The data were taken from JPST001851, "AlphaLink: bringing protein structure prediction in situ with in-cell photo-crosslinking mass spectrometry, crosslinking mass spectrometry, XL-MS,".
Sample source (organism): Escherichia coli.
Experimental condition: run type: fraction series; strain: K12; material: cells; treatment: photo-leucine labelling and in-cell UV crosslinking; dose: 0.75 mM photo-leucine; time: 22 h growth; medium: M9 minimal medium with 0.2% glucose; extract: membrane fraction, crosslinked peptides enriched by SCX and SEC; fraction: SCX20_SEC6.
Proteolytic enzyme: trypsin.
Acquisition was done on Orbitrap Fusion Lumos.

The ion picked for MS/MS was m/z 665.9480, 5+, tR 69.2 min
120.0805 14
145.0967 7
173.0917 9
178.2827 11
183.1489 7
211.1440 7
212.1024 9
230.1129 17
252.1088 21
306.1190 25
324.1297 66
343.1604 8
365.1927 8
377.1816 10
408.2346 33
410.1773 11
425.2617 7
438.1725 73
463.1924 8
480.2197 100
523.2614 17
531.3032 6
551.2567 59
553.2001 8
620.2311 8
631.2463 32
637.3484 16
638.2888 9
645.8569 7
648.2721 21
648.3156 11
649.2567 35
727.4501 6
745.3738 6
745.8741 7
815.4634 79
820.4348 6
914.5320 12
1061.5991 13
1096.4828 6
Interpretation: ATGMTDADFGKPIIAVVNSFTQFVPGHVHLR (fairly confident)
Formula: C151H233N41O42S; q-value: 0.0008; From protein: Dihydroxy-acid dehydratase (ilvD, Q8XAV1); Protein's organism: Escherichia coli; Neutral mass: 3324.704 Da
Marked peaks: y3 (425.2617); y7 (815.4634); y7 2+ (408.2346); y8 (914.5320); y9 (1061.5991); y9 2+ (531.3032); y11 2+ (645.8569); b2 (173.0917); b3 (230.1129); b15 2+ (745.3738); y11-NH3 2+ (637.3484); b3-H2O (212.1024); a2 (145.0967); internal FTQ (377.1816); F immonium (120.0805); b15 2+ 13C (745.8741)